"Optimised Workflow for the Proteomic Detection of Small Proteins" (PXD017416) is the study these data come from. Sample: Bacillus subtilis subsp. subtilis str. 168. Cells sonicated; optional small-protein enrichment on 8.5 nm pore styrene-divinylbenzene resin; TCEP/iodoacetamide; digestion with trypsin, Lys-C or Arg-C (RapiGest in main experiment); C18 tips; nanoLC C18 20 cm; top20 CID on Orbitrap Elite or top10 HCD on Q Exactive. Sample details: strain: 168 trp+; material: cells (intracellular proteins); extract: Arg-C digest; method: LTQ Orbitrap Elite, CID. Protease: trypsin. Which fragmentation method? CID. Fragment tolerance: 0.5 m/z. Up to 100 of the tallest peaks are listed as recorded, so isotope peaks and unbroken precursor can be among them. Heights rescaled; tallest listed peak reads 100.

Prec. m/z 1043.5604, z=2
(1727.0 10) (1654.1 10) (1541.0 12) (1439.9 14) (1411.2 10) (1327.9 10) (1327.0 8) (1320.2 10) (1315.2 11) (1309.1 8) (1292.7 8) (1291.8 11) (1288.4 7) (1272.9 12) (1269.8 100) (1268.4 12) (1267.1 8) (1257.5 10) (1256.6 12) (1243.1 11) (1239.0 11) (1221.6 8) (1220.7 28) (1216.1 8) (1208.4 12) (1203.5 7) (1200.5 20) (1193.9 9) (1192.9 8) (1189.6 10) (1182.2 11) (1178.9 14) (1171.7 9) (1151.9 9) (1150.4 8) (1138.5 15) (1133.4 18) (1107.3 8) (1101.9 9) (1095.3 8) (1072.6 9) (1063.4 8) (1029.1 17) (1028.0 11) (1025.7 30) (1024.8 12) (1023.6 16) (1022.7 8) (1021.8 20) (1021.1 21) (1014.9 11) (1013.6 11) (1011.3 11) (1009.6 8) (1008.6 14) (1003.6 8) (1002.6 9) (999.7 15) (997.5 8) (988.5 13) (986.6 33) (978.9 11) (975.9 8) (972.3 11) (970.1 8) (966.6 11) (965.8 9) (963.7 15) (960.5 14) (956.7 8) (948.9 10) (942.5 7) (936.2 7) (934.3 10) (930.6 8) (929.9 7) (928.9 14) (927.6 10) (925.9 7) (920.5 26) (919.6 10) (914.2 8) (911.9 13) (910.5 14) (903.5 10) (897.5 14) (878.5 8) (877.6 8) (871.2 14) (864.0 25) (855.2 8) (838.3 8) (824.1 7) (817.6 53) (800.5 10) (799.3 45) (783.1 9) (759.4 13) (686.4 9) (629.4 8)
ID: GVEFLTGLPVTNVEGNVIDL, probability 0.90
Formula: C94H152N22O31
Monoisotopic mass: 2085.0994 Da
Precursor mass error: +3.3 ppm
Share of listed intensity explained: 23%
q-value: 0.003
Species: Bacillus subtilis
Observed mass: 2085.106 Da
Cleavage: one end was not made by the enzyme
Annotated peaks: 629.4 -> b6-H2O, 686.4 -> b7-H2O, 759.4 -> y7, 799.3 -> b8-H2O, 800.5 -> b8-H2O 13C, 817.6 -> b8, 1013.6 -> b10, 1269.8 -> y12, 1327.9 -> b13, 1439.9 -> y14, 1541.0 -> y15, 1654.1 -> y16, 1727.0 -> b17